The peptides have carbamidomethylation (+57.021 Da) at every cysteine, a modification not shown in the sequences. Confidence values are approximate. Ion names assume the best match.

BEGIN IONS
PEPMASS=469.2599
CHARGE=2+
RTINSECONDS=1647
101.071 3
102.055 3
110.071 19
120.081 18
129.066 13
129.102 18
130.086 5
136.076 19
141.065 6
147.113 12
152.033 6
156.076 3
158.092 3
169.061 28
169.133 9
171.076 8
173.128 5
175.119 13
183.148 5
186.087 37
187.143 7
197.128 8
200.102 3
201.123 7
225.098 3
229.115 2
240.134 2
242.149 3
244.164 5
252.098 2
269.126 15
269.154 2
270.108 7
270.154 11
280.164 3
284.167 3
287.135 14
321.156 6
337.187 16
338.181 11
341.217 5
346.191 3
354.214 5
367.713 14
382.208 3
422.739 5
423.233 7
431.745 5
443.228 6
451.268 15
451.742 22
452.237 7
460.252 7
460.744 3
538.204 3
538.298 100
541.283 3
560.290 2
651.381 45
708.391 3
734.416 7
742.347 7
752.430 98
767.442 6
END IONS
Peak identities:
mz,ion
101.071,immonium Q
136.076,immonium Y
158.092,a2
169.061,b2-NH3
173.128,internal IS-CO
175.119,y1
186.087,b2
201.123,internal IS
269.126,b3-H2O
270.108,b3-NH3
287.135,b3
321.156,y2-NH3
338.181,y2
367.713,y6-H2O++
382.208,b4-H2O
431.745,y7-H2O++
451.268,y3
460.252,precursor-H2O++
460.744,precursor-NH3++
538.298,y4
651.381,y5
734.416,y6-H2O
752.430,y6
Likeliest peptide: GQTISLYR (0.99)
PTMs: none; Elemental formula: C41H68N12O13; Theoretical neutral mass: 936.5029 Da; Precursor mass error: +2.5 ppm; Intensity explained: 63%; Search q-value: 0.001; Specificity: one end was not made by the enzyme

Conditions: Sample details: run type: standard; material: synthetic tryptic peptide pool. Acquisition: HCD on Orbitrap Fusion ETD. No biological sample was used; the peptides were synthesised.